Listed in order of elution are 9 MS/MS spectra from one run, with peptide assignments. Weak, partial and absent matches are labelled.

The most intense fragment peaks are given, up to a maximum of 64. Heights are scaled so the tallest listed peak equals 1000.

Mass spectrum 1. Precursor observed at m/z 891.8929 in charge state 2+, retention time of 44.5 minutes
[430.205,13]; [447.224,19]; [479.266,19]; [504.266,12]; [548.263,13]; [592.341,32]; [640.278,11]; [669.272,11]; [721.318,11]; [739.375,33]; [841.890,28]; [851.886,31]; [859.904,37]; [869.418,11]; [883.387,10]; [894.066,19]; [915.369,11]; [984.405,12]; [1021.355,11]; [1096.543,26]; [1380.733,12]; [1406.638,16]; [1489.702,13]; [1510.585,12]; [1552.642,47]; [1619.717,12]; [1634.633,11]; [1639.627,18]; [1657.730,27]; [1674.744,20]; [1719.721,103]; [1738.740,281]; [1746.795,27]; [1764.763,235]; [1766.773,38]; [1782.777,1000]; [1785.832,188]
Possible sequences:
1. VIEHIM[+15.9949]EDLDTNADK and an aluminium ion in place of three protons (+23.958 Da), position not fixed by the fragments - tentative
Peak identities:
| m/z | ion |
|---|---|
| 1552.642 | y13-H2O |
| 859.904 | prec-CH4SO²⁺ |
| 739.375 | b6 |
| 592.341 | b5 |
| 1096.543 | b9 |
| 447.224 | y4 |
| 479.266 | b4 |
| 548.263 | y5 |
| 1619.717 | y14-CH4SO |
| 915.369 | y8 |
| 883.387 | prec-NH3²⁺ |

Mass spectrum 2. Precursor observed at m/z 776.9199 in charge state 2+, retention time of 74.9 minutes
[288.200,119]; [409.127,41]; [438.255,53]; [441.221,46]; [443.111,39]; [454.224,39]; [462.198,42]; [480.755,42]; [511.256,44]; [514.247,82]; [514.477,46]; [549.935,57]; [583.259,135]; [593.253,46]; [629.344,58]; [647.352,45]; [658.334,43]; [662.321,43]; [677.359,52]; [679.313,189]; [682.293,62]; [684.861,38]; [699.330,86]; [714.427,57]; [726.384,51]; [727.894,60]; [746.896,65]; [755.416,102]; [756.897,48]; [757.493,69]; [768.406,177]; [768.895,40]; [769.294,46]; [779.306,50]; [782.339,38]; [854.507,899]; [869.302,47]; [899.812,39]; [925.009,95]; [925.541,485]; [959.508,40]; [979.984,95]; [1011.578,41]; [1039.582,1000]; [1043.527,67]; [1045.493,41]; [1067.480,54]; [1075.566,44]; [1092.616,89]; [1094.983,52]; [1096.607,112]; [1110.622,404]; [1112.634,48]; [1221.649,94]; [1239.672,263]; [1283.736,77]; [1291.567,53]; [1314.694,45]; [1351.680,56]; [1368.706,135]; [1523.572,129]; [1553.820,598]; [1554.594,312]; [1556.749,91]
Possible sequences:
1. ALEEANAD[-18.0106]LEVKIR - good
PTMs: dehydration on D8
Elemental formula: C67H113N19O23
Order not shown by the fragments: A1-L2, L9-K12, I13-R14
Peak identities:
| m/z | ion |
|---|---|
| 1039.582 | y9 |
| 854.507 | y7 |
| 925.541 | y8 |
| 1110.622 | y10 |
| 1239.672 | y11 |
| 768.406 | prec-NH3²⁺ |
| 1368.706 | y12 |
| 288.200 | y2 |
| 1221.649 | y11-H2O |
| 1092.616 | y10-H2O |
| 699.330 | b7 |
| 514.247 | b5 |
| 757.493 | y6 |
| 682.293 | b7-NH3 |
| 1351.680 | y12-NH3 |
| 779.306 | b8-NH3 |
| 684.861 | y12²⁺ |

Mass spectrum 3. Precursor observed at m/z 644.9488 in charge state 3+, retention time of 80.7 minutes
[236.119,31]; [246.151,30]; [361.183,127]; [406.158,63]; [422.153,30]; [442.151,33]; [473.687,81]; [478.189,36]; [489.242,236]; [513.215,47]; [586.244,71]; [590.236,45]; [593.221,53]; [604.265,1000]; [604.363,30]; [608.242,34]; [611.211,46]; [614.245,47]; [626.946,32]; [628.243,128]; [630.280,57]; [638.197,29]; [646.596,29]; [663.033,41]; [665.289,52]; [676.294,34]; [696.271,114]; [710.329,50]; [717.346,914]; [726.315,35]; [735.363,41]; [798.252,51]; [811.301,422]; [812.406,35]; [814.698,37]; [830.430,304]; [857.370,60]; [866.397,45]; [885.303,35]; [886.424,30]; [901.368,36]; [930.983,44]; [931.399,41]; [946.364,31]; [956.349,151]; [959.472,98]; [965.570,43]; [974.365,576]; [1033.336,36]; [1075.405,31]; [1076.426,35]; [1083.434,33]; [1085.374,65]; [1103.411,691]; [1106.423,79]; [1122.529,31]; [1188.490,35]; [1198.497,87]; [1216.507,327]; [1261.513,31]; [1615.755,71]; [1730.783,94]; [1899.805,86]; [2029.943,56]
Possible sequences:
1. AEDGSVIDYELIDQDAR and an aluminium ion in place of three protons (+23.958 Da), position not fixed by the fragments - good
From protein: Annexin A2 (ANXA2, P07355)
Peak identities:
| m/z | ion |
|---|---|
| 604.265 | y5 |
| 717.346 | y6 |
| 1103.411 | b10 |
| 974.365 | b9 |
| 811.301 | b8 |
| 1216.507 | b11 |
| 830.430 | y7 |
| 489.242 | y4 |
| 956.349 | b9-H2O |
| 361.183 | y3 |
| 959.472 | y8 |
| 1198.497 | b11-H2O |
| 586.244 | y5-H2O |
| 1085.374 | b10-H2O |
| 931.399 | y16²⁺ |
| 812.406 | y7-H2O |
| 1188.490 | a11 |
| 442.151 | b5-H2O |
| 1122.529 | y9 |
| 946.364 | a9 |
| 236.119 | y4-H2O²⁺ |
| 1261.513 | y10 |
| 1075.405 | a10 |
| 246.151 | y2 |

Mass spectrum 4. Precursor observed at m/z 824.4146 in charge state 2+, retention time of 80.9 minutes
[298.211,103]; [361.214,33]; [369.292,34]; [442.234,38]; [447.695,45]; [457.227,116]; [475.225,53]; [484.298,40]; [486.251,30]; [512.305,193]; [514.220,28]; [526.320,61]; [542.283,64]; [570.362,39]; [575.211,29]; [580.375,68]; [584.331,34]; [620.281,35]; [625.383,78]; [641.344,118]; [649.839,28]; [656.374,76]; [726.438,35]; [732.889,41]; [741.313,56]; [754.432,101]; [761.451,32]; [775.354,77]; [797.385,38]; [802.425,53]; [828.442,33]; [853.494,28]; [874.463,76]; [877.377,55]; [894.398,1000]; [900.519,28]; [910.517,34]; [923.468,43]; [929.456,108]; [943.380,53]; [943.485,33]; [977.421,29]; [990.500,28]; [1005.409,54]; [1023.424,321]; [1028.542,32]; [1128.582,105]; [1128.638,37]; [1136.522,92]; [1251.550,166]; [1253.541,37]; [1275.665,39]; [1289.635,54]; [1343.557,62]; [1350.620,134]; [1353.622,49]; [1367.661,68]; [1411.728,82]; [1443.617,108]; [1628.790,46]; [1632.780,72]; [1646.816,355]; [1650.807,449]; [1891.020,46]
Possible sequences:
1. AILVDLEP[+15.9949]GTM[+15.9949]DSVR - speculative
Peak identities:
| m/z | ion |
|---|---|
| 894.398 | y8 |
| 1023.424 | y9 |
| 512.305 | b5 |
| 1251.550 | y11 |
| 1350.620 | y12 |
| 457.227 | int. VDLE |
| 298.211 | b3 |
| 754.432 | b7 |
| 1136.522 | y10 |
| 625.383 | b6 |
| 877.377 | y8-NH3 |
| 1005.409 | y9-H2O |
| 447.695 | y8²⁺ |
| 726.438 | a7 |
| 361.214 | y3 |

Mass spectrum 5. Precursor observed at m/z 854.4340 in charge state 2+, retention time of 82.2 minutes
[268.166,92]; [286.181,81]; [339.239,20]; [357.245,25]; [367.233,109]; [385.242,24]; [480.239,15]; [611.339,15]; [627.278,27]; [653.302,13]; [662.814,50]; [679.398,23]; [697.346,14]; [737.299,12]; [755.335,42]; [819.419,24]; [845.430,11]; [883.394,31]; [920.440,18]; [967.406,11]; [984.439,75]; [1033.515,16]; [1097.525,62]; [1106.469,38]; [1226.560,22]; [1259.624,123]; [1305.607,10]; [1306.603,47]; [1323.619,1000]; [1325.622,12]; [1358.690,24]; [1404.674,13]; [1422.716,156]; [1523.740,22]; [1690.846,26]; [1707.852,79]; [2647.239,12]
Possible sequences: no confident match

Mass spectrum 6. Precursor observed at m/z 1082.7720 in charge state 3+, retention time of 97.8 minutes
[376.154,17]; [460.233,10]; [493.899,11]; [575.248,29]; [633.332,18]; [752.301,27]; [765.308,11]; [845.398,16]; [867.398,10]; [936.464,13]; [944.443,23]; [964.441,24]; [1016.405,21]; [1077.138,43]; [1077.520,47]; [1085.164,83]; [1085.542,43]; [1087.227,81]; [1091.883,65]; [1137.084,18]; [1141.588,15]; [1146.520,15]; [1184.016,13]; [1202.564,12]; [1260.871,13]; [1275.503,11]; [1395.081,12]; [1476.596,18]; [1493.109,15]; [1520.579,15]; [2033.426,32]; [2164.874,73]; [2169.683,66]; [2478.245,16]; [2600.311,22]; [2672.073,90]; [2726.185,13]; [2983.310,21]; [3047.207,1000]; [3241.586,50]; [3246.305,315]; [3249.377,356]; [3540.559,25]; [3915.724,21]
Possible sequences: unassigned

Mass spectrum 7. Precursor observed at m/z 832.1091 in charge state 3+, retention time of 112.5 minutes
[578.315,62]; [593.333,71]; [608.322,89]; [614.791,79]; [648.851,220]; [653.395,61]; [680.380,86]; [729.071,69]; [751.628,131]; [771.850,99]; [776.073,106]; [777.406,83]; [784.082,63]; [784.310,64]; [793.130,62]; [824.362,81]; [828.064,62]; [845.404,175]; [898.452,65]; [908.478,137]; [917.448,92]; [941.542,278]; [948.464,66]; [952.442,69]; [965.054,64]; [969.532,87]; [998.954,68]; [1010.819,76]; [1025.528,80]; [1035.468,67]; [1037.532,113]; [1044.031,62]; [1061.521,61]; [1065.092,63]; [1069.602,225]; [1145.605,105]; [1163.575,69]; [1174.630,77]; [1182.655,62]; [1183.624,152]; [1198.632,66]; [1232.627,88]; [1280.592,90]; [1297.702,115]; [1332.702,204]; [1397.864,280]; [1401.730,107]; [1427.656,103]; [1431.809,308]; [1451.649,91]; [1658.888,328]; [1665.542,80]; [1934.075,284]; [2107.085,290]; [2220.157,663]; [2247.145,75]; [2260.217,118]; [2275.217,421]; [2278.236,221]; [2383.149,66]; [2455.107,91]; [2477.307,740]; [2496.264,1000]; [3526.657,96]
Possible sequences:
1. FASFIDKVQFLEQQNKVLET[-18.0106]K - speculative
2. FASFIDKVQFLEQQNKVLE[-18.0106]TK - speculative
Same sequence; the site is what is uncertain.
Peak identities, taking the likeliest candidate:
| m/z | ion |
|---|---|
| 941.542 | y8 |
| 1069.602 | y9 |
| 648.851 | b11²⁺ |
| 1183.624 | b10 |
| 908.478 | b8 |
| 777.406 | b13²⁺ |
| 1174.630 | b20²⁺ |
| 2247.145 | b19-H2O |
| 1198.632 | y10 |
| 898.452 | b15²⁺ |

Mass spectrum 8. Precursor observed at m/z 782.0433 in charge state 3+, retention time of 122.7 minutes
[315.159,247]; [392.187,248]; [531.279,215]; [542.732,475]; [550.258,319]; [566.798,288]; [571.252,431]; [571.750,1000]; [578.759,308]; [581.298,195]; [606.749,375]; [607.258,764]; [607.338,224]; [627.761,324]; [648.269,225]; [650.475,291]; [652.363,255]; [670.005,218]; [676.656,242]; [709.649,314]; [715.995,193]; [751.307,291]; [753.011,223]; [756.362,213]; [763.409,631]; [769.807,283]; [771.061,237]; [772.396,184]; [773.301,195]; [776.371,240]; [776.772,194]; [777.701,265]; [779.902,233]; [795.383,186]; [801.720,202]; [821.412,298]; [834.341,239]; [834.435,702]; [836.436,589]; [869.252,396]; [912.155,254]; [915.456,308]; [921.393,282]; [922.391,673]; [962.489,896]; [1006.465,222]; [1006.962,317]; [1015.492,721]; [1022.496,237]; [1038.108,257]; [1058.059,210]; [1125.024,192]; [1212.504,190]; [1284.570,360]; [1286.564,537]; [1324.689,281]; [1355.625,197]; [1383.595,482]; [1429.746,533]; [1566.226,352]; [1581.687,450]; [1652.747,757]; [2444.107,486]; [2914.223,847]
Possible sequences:
1. SINPDEAVAYGAAVQAAILM[+15.9949]GDK and an aluminium ion in place of three protons (+23.958 Da), position not fixed by the fragments - tentative
Peak identities:
| m/z | ion |
|---|---|
| 962.489 | y9 |
| 1652.747 | b17 |
| 1015.492 | y20²⁺ |
| 834.435 | y8 |
| 763.409 | y7 |
| 1581.687 | b16 |
| 1006.962 | y20-NH3²⁺ |
| 566.798 | y11²⁺ |
| 921.393 | b9 |
| 315.159 | b3 |
| 776.371 | prec-NH3³⁺ |
| 1006.465 | y20-H2O²⁺ |
| 531.279 | y10²⁺ |
| 1212.504 | b12 |

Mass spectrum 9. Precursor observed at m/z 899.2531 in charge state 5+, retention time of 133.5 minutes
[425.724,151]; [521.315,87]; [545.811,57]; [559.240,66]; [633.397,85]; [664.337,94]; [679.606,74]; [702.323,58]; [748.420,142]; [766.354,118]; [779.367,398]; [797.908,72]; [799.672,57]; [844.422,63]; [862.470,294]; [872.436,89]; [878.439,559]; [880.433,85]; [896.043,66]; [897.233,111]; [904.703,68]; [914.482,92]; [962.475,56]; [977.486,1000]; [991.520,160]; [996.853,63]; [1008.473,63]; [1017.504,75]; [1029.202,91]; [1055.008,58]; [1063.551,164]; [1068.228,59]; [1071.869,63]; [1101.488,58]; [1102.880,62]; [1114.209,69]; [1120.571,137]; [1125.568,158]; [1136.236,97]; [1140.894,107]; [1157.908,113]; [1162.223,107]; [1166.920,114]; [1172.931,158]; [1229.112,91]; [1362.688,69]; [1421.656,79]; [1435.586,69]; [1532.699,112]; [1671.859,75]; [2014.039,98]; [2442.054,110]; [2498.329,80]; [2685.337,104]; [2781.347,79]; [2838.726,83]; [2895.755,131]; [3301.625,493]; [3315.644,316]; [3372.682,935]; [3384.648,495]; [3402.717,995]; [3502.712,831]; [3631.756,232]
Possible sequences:
1. LGEHNIDVLEGN[+0.9840]EQFINAAKIITHPNFNGNTLDNDIM[+15.9949]LIK - tentative
2. LGEHNIDVLEGNEQFINAAKIITHPNFN[+0.9840]GNTLDNDIM[+15.9949]LIK - speculative
3. LGEHNIDVLEGNEQFINAAKIITHPNFNGNTLDNDIM[+15.9949]LIK as its M+1 isotope - speculative
Peak identities, taking the likeliest candidate:
| m/z | ion |
|---|---|
| 977.486 | y8 |
| 3402.717 | b31 |
| 3372.682 | y30 |
| 878.439 | b8 |
| 3384.648 | b31-H2O |
| 3301.625 | b30 |
| 779.367 | b7 |
| 3315.644 | y29 |
| 862.470 | y7 |
| 991.520 | b9 |
| 748.420 | y6 |
| 1120.571 | b10 |
| 766.354 | b14-H2O²⁺ |
| 1532.699 | b14-NH3 |
| 664.337 | b6 |
| 633.397 | y5 |
| 2498.329 | y22 |
| 1421.656 | b13 |
| 1362.688 | y12 |
| 702.323 | b13-H2O²⁺ |
| 962.475 | b17²⁺ |

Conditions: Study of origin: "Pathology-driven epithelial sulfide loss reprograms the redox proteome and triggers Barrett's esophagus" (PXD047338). The specimen is from Homo sapiens. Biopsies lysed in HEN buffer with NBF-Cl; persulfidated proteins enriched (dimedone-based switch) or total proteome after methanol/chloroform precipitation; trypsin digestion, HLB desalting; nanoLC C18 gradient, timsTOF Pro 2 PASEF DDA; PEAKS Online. Conditions of this sample: material: esophageal biopsy. The digestion used trypsin. Instrument | timsTOF Pro 2.